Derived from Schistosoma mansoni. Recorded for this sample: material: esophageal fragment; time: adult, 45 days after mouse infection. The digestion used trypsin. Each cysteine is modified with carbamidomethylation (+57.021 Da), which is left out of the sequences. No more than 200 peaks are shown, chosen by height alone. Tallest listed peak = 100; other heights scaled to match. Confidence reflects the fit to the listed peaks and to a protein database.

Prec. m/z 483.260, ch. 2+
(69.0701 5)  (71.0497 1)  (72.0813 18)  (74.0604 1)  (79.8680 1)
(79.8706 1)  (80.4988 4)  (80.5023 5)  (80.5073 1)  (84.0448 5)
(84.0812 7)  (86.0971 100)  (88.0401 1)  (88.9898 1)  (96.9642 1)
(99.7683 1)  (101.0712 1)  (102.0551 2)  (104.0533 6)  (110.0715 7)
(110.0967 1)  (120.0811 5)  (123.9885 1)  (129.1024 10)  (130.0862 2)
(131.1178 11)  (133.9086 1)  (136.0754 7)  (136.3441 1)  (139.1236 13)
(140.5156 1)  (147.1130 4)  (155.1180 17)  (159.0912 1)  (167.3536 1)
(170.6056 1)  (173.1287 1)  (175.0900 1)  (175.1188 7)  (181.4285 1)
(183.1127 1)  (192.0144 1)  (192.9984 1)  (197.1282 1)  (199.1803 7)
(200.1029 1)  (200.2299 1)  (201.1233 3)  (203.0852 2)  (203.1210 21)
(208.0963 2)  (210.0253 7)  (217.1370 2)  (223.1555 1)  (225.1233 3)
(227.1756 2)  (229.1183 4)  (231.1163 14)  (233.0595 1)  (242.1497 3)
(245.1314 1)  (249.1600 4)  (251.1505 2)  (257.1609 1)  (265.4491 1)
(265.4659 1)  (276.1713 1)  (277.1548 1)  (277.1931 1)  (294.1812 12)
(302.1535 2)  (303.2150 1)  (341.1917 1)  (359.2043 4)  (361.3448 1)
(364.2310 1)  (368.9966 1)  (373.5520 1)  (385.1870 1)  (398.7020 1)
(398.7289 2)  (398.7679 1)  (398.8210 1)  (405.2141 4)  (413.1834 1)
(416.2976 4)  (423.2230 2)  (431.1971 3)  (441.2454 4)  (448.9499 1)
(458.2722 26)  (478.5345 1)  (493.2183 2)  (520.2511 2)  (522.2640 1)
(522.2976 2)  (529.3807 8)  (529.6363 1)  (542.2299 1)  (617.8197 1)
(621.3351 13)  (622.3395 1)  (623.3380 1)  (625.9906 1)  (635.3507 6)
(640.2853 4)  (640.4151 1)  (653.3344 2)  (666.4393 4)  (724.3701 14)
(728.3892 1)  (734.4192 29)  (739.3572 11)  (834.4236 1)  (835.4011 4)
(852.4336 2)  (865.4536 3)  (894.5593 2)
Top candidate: IQAMVEFK
Confidence: high
Close rivals: n/a
Mods: none
Formula: C44H72N10O12S
Intensity explained: 41%
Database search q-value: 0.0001
From protein: Heterogeneous nuclear ribonucleoprotein l (Hnrnp l), putative (C4QB35)
Neutral mass: 964.505 Da
Ions assigned:
86.0971 → L/I immonium
72.0813 → V immonium
724.3701 → y6
294.1812 → y2
129.1024 → y1-18
84.0812 → K-17 immonium
104.0533 → M immonium
120.0811 → F immonium
84.0448 → E-18 immonium
147.1130 → y1
405.2141 → y3-18
835.4011 → y7-17
225.1233 → b2-17
431.1971 → internal AMVE
242.1497 → b2
130.0862 → y1-17
852.4336 → y7
102.0551 → E immonium
423.2230 → y3
302.1535 → internal AMV
653.3344 → y5
522.2976 → y4
834.4236 → y7-18
101.0712 → Q immonium
276.1713 → y2-18
277.1548 → y2-17